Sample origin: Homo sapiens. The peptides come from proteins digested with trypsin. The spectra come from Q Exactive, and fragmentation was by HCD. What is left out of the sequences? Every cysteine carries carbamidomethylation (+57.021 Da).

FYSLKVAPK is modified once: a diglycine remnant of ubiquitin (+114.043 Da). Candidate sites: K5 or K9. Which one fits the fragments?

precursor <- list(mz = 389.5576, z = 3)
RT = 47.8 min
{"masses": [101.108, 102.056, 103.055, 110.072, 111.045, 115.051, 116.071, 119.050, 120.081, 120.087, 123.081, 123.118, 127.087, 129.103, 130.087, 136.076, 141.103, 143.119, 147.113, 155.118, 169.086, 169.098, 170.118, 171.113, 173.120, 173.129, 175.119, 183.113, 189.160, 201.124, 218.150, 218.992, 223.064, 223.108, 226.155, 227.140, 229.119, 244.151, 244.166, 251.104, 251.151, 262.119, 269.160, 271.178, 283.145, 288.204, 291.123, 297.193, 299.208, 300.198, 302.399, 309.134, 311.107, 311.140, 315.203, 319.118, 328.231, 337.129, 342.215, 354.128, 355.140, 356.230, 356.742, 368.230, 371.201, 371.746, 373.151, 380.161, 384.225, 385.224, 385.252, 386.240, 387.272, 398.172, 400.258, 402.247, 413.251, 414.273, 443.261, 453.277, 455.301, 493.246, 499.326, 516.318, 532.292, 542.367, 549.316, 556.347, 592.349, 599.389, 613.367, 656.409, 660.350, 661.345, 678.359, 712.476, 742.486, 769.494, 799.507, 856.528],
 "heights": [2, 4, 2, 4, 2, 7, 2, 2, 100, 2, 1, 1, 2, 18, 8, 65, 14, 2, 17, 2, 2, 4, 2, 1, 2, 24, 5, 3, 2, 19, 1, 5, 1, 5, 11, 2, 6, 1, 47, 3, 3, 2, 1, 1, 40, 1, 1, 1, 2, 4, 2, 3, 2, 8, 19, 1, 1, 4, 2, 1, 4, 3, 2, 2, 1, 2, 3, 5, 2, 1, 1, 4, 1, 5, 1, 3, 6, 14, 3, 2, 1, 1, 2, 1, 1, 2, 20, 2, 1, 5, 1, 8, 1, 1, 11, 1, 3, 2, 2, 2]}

The modification must be on K5, not on K9, to fit y1 at 147.113, y2 at 244.166 and y3 at 315.203. Localized to K5: FYSLK[+114.0429]VAPK.

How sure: secure
Marked peaks:
ion	m/z
imm(F)	120.08
imm(Y)	136.08
y2	244.17
a2	283.15
int. SL-28	173.13
y3	315.20
int. SL	201.12
y1-18	129.10
y1	147.11
int. AP-28	141.10
y4	414.27
y2-18	226.16
b2	311.14
y5	656.41
y1-17	130.09
int. K[+114.0429]VA	413.25
b3-18	380.16
int. YS-28	223.11
b3	398.17
int. AP	169.10
int. YS	251.10
int. SLK[+114.0429]	443.26
int. LK[+114.0429]	356.23
int. SL-18	183.11
imm(K)	101.11
y7	856.53
int. K[+114.0429]V	342.22
int. VA-28	143.12
y6	769.49
y2-17	227.14
y6^2+	385.25
y3-18	297.19
int. VA	171.11
int. LK[+114.0429]V	455.30
b4-18	493.25